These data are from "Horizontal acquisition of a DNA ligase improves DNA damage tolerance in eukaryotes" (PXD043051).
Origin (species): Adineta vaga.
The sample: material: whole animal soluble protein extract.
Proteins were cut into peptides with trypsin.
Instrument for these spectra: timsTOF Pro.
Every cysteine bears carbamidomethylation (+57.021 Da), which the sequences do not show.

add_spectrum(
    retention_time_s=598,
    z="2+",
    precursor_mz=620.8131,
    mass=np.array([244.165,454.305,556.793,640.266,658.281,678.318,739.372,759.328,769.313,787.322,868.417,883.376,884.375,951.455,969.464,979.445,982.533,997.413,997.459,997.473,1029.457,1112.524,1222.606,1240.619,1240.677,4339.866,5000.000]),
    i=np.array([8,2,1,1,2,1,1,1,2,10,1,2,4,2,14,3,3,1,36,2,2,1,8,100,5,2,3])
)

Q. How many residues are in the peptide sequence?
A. 11 residues.

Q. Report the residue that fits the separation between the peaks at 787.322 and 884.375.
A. It works out to 97.053, which fits proline (P) (residue mass 97.053).

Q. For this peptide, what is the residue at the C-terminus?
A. That is lysine (K).

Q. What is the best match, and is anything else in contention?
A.
* EEGGREEPIPK	99%

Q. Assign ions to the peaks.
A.
244.17  y2
454.31  y4
982.53  y9
658.28  b6
787.32  b7
884.38  b8
997.46  b9
640.27  b6-H2O
769.31  b7-H2O
979.45  b9-H2O
759.33  a7
969.46  a9
1240.62  prec

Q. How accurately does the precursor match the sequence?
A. Compared with the calculated m/z (620.8120), the error amounts to +1.7 ppm.